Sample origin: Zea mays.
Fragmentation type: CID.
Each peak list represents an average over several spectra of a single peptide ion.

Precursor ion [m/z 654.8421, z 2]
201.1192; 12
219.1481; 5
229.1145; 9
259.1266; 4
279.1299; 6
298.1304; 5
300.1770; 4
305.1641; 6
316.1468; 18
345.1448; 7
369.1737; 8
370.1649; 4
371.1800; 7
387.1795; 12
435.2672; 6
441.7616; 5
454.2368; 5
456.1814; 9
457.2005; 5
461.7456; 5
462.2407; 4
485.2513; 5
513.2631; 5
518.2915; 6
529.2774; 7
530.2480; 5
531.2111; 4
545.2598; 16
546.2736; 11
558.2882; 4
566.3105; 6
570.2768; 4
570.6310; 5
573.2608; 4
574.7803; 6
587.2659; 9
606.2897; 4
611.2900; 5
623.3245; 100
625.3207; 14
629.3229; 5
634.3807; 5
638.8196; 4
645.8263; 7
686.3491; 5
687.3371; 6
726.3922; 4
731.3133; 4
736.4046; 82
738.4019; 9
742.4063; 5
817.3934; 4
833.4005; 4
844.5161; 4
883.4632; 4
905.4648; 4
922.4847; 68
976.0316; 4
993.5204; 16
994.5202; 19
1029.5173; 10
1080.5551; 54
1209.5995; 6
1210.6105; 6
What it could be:
#1 VESAWLGMLFR (0.99)
Modified residues: none | Formula: C61H93N15O15S | Monoisotopic mass: 1307.6696 Da | Share of listed intensity explained: 66% | Bonds covered: 8 of 10 | Order not fixed by the main ion series: L9-R11
Explained peaks:
435.2672,y3+
566.3105,y4+
623.3245,y5+
736.4046,y6+
922.4847,y7+
461.7456,y7++
993.5204,y8+
1080.5551,y9+
1209.5995,y10+
229.1145,b2+
316.1468,b3+
387.1795,b4+
573.2608,b5+
686.3491,b6+
905.4648,y7-NH3+
369.1737,b4-H2O+
201.1192,a2+
545.2598,a5+
645.8263,precursor-H2O++
462.2407,y7++ isotope
994.5202,y8+ isotope
1210.6105,y10+ isotope